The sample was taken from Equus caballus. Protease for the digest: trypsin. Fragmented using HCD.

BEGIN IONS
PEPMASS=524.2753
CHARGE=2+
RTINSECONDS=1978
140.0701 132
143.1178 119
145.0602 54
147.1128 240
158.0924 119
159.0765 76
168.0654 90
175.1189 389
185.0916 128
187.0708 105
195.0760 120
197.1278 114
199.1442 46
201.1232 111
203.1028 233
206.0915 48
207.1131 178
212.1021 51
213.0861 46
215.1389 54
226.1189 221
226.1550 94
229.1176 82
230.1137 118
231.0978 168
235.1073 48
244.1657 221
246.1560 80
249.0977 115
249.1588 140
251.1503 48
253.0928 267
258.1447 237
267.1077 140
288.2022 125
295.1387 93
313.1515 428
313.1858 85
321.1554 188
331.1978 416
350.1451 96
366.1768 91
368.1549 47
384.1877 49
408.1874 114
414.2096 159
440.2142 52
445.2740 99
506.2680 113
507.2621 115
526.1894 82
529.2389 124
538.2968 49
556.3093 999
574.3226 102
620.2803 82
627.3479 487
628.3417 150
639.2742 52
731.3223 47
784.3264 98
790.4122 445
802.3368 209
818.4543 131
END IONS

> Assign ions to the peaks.
| m/z | ion |
|---|---|
| 147.1128 | y1+ +K |
| 244.1657 | y2+ +P |
| 331.1978 | y3+ +S |
| 556.3093 | y5+ +PQ |
| 627.3479 | y6+ +A |
| 790.4122 | y7+ +Y |
| 145.0602 | b2+ +SG |
| 258.1447 | b3+ +I |
| 226.1550 | y2-H2O+ |
| 313.1858 | y3-H2O+ |
| 538.2968 | y5-H2O+ |
| 295.1387 | int PQS-H2O |
| 313.1515 | int PQS |
| 384.1877 | int APQS |

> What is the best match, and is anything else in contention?
SGIYAPQSPK 99%

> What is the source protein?
Vanin 2 (VNN1, A0A5F5Q314), residues 277 to 286.

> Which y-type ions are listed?
y1, y2, y3, y5, y6 and y7.

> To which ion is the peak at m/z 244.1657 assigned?
m/z 244.1657 is identified as y2+, representing the last 2 residues (PK), charge 1+.

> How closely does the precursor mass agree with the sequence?
The computed m/z is 524.2771; the error is therefore -3.4 ppm.